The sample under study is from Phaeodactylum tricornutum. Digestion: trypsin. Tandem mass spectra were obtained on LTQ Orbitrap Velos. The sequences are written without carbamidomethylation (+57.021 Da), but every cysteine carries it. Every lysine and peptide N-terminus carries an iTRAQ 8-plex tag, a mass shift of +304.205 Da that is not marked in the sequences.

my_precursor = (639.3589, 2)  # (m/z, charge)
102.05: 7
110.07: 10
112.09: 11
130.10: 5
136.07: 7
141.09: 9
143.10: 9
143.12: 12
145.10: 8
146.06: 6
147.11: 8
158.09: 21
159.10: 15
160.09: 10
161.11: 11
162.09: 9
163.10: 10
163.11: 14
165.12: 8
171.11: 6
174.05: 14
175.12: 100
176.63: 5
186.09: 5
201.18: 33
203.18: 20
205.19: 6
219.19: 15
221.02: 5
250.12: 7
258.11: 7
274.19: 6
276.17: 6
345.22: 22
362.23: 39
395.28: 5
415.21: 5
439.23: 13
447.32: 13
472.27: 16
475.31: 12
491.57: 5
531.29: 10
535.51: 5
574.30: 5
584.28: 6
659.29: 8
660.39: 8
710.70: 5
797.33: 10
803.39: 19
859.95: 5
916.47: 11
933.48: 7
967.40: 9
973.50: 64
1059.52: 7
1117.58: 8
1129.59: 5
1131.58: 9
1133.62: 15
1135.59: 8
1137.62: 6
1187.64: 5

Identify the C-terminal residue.
Arginine, written R.

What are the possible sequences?
1. GIANSGEAVR (99%)

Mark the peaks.
175.12 is y1; 362.23 is b1; 345.22 is y3; 158.09 is y1-NH3; 803.39 is y8; 447.32 is a2; 475.31 is b2; 916.47 is y9; 112.09 is R-NH3 immonium; 531.29 is y5; 660.39 is b4; 102.05 is E immonium; 258.11 is internal GEA; 933.48 is b7; 274.19 is y2

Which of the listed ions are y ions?
y1, y2, y3, y5, y8 and y9.

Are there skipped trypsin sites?
The peptide contains none.